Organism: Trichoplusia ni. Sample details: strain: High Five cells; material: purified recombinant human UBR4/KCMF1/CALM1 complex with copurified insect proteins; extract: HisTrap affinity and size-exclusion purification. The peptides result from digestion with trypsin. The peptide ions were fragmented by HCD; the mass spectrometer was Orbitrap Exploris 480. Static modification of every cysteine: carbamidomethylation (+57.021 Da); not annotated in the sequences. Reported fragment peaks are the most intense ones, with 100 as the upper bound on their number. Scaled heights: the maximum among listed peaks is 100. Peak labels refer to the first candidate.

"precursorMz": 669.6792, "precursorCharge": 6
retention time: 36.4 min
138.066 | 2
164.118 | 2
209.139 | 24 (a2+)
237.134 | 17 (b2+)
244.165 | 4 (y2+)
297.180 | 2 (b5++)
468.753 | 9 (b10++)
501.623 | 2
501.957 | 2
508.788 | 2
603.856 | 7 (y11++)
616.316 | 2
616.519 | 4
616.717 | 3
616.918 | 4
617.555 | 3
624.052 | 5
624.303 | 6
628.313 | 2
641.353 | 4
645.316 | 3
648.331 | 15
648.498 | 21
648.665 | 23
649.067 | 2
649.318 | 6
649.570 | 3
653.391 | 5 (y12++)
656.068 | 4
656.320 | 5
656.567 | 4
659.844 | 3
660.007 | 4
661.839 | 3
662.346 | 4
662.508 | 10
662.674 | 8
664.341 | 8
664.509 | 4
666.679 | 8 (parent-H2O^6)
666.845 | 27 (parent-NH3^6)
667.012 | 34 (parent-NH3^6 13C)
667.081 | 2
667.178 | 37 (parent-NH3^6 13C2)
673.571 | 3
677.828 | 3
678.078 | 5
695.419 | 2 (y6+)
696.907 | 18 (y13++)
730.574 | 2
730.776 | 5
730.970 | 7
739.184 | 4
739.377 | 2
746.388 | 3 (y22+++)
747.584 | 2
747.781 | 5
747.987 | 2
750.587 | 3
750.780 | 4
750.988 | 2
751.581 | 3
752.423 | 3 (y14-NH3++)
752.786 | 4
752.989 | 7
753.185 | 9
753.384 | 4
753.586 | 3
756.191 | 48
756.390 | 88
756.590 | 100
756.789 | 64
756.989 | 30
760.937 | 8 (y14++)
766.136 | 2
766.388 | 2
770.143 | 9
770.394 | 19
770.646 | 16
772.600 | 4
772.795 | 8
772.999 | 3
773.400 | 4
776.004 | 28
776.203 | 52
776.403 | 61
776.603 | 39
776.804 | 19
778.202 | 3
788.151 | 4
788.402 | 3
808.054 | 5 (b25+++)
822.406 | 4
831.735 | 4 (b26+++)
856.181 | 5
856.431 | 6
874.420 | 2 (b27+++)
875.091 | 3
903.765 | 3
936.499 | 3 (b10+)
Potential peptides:
* HVSLRGSGAAPASSNNNRGRAGSCGAQSVVANARPRPTPK (confidence 90%)
Monoisotopic mass: 4012.0383 Da | Mass error: -1.7 ppm | Bonds covered: 11 of 39 | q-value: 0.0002 | Protein: La-related protein 1-like (LOC113508673, A0A7E5X2W4) | Organism: Trichoplusia ni